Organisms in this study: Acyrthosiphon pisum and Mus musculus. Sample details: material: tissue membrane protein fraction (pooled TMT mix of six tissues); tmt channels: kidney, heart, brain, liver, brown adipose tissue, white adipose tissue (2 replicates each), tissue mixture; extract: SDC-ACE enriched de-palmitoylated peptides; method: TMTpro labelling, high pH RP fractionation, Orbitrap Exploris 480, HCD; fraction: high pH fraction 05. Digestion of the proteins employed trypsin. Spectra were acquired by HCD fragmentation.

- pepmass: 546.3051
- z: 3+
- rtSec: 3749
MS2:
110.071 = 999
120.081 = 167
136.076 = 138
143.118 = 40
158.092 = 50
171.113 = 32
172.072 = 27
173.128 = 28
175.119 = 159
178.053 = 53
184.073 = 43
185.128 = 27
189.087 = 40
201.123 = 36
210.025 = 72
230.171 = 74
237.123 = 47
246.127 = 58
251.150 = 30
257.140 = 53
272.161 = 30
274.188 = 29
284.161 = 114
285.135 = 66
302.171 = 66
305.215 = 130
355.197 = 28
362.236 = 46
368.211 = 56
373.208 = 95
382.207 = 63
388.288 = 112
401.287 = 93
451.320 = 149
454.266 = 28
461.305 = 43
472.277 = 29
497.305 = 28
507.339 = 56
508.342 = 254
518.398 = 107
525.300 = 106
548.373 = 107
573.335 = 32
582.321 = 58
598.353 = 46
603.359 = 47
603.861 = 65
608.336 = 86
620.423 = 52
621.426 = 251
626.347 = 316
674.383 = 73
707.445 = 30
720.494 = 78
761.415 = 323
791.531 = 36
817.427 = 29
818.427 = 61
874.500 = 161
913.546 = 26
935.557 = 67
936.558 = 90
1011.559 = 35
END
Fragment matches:
| m/z | ion |
|---|---|
| 110.071 | H immonium |
| 136.076 | Y immonium |
| 158.092 | y1-NH3 |
| 173.128 | int. LS-CO |
| 175.119 | y1 |
| 189.087 | int. ST |
| 201.123 | int. LS |
| 251.150 | int. HL |
| 284.161 | int. LST-H2O |
| 302.171 | int. LST |
| 305.215 | tag ion |
| 362.236 | b1 |
| 382.207 | b4^2 |
| 401.287 | y3 |
| 497.305 | a2 |
| 525.300 | b2 |
| 573.335 | y5 |
| 598.353 | a3 |
| 608.336 | b3-H2O |
| 626.347 | b3 |
| 674.383 | y6 |
| 761.415 | y7 |
| 874.500 | y8 |
| 1011.559 | y9 |
Potential peptides:
- (+304.21)-GYTHLSTGDLLR | 0.99
Formula: C66[13C]7H118N18[15N]2O22; Monoisotopic mass: 1635.8905 Da; Precursor mass error: +1.8 ppm; Explained intensity: 54%; Bond coverage: 9 of 11; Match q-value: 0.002; Protein: Adenylate kinase isoenzyme 1 (Ak1, Q9R0Y5); Residues: 33-44; Observed mass: 1635.893 Da